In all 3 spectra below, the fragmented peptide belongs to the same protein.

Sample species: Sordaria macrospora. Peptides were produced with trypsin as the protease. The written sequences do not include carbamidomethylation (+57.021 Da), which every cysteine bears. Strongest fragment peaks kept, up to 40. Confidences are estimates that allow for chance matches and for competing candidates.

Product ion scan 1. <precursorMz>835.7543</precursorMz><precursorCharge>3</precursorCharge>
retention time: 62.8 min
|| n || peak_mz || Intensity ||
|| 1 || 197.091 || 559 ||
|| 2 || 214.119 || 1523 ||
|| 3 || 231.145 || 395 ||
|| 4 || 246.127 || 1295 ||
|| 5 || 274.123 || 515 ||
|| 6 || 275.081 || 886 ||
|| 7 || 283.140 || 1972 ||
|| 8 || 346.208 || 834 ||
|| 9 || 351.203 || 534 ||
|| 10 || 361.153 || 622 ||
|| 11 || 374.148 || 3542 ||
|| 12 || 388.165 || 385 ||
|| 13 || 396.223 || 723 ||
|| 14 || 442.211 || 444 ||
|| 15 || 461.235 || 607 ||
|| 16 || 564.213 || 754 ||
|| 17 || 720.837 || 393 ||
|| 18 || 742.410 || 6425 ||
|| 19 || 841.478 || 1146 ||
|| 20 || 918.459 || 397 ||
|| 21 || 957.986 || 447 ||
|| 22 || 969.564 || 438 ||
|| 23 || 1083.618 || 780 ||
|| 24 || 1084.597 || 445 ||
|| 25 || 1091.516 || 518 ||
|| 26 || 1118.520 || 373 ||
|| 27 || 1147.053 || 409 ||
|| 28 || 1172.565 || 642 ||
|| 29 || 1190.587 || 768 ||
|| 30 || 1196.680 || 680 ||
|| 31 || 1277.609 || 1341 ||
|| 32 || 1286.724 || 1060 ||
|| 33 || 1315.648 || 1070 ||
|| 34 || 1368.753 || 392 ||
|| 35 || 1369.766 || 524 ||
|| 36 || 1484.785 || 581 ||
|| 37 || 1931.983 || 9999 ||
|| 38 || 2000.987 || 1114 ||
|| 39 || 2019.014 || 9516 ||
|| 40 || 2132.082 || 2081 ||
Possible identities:
#1 VNCISPGYMDTALNKVPALDAQK - near certain
Fragment matches: y3 at 346.208 | y4 at 461.235 | y7 at 742.410 | y8 at 841.478 | y9 at 969.564 | y10 at 1083.618 | y11 at 1196.680 | y18 at 1931.983 | y19 at 2019.014 | y20 at 2132.082 | b2 at 214.119 | b3 at 374.148 | y18-NH3 2+ at 957.986 | y19-H2O at 2000.987 | b2-NH3 at 197.091 | internal-CI-CO at 246.127 | internal-CI at 274.123 | internal-NC at 275.081 | internal-CIS at 361.153 | internal-NCI at 388.165 | internal-PGYMD at 564.213

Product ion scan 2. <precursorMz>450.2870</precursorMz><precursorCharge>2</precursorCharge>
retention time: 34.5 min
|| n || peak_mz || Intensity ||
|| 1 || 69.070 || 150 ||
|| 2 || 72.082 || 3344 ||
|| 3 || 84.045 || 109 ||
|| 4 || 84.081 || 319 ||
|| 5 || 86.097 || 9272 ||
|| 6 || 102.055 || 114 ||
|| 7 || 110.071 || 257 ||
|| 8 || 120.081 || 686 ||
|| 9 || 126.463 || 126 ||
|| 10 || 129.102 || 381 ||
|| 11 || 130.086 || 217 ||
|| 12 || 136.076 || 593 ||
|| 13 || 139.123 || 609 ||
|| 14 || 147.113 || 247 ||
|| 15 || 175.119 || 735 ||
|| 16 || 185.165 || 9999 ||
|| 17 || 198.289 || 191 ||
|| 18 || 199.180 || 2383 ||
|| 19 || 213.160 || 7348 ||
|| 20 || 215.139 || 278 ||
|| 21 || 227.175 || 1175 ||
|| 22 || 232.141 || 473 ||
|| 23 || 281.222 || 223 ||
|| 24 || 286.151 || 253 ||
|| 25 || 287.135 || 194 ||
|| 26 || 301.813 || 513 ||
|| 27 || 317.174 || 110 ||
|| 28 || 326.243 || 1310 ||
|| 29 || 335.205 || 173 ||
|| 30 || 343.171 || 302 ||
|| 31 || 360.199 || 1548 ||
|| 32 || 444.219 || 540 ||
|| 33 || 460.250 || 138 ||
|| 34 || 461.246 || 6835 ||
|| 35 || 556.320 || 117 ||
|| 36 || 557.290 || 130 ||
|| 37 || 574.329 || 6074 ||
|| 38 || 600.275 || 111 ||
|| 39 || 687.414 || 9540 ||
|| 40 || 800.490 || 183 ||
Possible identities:
#1 VIIITGGAR - near certain
Fragment matches: y1 at 175.119 | y4 at 360.199 | y5 at 461.246 | y6 at 574.329 | y7 at 687.414 | y8 at 800.490 | b2 at 213.160 | b3 at 326.243 | y3-NH3 at 286.151 | y4-NH3 at 343.171 | y5-NH3 at 444.219 | y6-H2O at 556.320 | y7-H2O 2+ at 335.205 | a2 at 185.165 | internal-II-CO at 199.180 | internal-IT at 215.139 | internal-II at 227.175 | internal-TGGA at 287.135 | Imm-V at 72.082 | Imm-L/I at 86.097

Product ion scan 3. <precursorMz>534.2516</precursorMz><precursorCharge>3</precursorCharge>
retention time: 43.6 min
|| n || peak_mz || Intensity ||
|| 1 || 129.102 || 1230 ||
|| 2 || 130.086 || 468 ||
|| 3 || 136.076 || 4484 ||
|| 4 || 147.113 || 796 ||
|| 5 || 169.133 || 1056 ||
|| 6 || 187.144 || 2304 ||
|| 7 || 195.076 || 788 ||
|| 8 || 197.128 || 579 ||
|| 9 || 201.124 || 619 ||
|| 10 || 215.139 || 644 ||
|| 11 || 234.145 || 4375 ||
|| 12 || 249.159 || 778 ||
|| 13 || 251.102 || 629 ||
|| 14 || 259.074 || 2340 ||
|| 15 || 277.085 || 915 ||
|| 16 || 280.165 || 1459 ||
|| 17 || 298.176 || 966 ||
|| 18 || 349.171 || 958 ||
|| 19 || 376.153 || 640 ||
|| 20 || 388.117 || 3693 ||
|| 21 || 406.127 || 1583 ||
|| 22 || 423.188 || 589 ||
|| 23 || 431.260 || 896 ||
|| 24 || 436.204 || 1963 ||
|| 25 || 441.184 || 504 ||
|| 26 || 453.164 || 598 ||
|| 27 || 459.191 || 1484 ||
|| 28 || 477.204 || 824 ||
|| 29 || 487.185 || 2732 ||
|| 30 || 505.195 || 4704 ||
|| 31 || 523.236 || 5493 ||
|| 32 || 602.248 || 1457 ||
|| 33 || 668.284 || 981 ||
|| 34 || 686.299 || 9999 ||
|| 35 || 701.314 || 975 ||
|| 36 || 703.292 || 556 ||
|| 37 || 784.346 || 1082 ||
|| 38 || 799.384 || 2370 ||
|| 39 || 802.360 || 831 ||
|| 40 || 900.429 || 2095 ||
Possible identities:
#1 EM(ox)EVPVTIYSSDSK - near certain
Fragment matches: y1 at 147.113 | y2 at 234.145 | y3 at 349.171 | y4 at 436.204 | y5 at 523.236 | y6 at 686.299 | y7 at 799.384 | y8 at 900.429 | b2 at 277.085 | b3 at 406.127 | b4 at 505.195 | b5 at 602.248 | b6 at 701.314 | b7 at 802.360 | y1-H2O at 129.102 | y1-NH3 at 130.086 | y6-H2O at 668.284 | b2-H2O at 259.074 | b3-H2O at 388.117 | b4-H2O at 487.185 | b7-H2O at 784.346 | a4 at 477.204 | internal-VP-CO at 169.133 | internal-TI-CO at 187.144 | internal-VP at 197.128 | internal-VT at 201.124 | internal-TI at 215.139 | internal-YS at 251.102 | internal-PVT-H2O at 280.165 | internal-PVT at 298.176 | internal-M(ox)EV at 376.153 | internal-YSSD at 453.164 | Imm-Y at 136.076

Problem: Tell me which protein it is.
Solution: D-arabinitol 2-dehydrogenase (SMACR_06320, A0A8S8ZYX7).

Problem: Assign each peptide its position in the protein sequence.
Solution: EMEVPVTIYSSDSK (50-63), VIIITGGAR (117-125), VNCISPGYMDTALNKVPALDAQK (295-317).

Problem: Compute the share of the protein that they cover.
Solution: covered=46; length=364 residues; coverage=13%